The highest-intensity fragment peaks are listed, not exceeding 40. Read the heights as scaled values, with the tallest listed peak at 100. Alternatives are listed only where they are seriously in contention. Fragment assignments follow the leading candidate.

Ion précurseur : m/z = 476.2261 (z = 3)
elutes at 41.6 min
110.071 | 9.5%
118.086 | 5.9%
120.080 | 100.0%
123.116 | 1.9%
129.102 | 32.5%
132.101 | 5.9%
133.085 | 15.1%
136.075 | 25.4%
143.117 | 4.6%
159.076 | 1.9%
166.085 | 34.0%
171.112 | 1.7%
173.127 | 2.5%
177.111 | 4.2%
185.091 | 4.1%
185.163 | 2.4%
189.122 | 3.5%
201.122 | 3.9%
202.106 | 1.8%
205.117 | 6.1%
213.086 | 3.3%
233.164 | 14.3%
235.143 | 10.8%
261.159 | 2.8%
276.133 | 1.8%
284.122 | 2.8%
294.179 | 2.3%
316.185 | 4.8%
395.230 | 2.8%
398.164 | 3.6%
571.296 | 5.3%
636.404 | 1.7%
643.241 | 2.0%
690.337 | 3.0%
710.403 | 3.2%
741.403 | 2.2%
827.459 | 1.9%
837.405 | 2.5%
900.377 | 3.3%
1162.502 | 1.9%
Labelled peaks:
110.071,immonium H
120.080,immonium F
136.075,immonium Y
166.085,y1
235.143,a2
276.133,int FQ
1162.502,b9
Top hit: VYKEHFQDDVF
Estimated probability: 0.60
Other candidates: nothing close

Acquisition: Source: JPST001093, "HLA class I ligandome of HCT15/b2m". Source species: Homo sapiens. Digestion: none; peptides measured without protease treatment. These spectra were measured on Q Exactive.